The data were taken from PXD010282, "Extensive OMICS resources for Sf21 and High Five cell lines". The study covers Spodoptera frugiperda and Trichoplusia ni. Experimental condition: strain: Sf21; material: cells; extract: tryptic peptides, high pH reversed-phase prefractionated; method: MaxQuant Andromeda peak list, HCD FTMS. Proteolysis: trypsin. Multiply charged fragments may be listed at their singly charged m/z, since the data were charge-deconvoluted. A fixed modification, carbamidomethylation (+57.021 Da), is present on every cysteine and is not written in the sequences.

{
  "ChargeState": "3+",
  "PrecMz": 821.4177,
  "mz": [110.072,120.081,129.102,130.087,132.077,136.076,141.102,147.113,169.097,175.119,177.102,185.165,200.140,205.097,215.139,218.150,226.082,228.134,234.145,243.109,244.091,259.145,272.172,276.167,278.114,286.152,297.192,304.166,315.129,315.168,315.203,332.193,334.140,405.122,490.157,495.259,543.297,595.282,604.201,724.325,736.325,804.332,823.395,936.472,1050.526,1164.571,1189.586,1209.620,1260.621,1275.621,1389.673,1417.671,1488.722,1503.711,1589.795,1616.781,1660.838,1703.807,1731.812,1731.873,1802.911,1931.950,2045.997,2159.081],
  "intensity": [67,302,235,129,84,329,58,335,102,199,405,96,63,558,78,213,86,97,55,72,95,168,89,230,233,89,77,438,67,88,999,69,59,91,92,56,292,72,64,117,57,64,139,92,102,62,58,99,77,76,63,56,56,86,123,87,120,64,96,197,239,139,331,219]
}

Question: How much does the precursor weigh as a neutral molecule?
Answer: The value is 2461.231 Da, the product of (m/z − 1.00728) and 3.

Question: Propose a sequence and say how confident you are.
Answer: {"GFVINEAAAGTRPEIYTEPMPAK": "99%"}

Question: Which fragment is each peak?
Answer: y1 +K = 147.113, y2 +A = 218.150, y3 +P = 315.203, y5 +PM = 543.297, y11 = 1275.621, y14 +GTR = 1589.795, y15 +A = 1660.838, y16 +A = 1731.873, y17 +A = 1802.911, y18 +E = 1931.950, y19 +N = 2045.997, y20 +I = 2159.081, b2 +GF = 205.097, b3 +V = 304.166, y1-H2O = 129.102, y1-NH3 = 130.087, y2-H2O = 200.140, y3-H2O = 297.192, b3-H2O = 286.152, a2 = 177.102, internal PA-CO = 141.102, internal PA = 169.097, internal NE-H2O = 226.082, internal IN = 228.134, internal NE = 244.091, internal NEA = 315.129, imm. F = 120.081, imm. Y = 136.076

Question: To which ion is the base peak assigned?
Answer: The annotation at m/z 315.203 is y3, which stands for the last 3 residues (PAK), charge 1+.